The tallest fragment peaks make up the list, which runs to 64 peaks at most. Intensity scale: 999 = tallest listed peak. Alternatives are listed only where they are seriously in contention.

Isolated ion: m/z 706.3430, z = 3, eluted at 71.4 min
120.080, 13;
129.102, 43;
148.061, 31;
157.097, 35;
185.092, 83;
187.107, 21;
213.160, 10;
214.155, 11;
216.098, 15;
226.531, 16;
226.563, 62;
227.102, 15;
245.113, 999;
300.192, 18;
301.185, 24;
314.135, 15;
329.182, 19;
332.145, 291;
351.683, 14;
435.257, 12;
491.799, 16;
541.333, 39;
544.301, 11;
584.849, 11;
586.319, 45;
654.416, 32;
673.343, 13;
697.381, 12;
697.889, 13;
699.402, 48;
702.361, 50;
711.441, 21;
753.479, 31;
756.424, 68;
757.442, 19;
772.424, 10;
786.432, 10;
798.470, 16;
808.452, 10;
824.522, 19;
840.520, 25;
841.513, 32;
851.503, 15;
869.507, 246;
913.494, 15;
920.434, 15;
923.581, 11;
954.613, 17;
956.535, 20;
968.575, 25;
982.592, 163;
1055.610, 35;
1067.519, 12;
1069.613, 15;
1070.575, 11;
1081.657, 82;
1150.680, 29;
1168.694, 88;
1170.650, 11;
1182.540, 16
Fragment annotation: 120.080 imm(F); 351.683 y(6) 2+; 702.361 y(6); 920.434 y(8); 1067.519 y(9); 1182.540 y(10)
Possible peptides:
1) IDKNDLHVDFSMPAEMVR 60%

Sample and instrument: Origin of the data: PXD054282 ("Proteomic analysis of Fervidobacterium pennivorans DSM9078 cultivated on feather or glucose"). In terms of species, the sample is from Fervidobacterium pennivorans DSM 9078. Conditions of this sample: strain: DSM 9078; genome: CP003260. The peptides result from digestion with trypsin. The measurements were made on Orbitrap Exploris 480.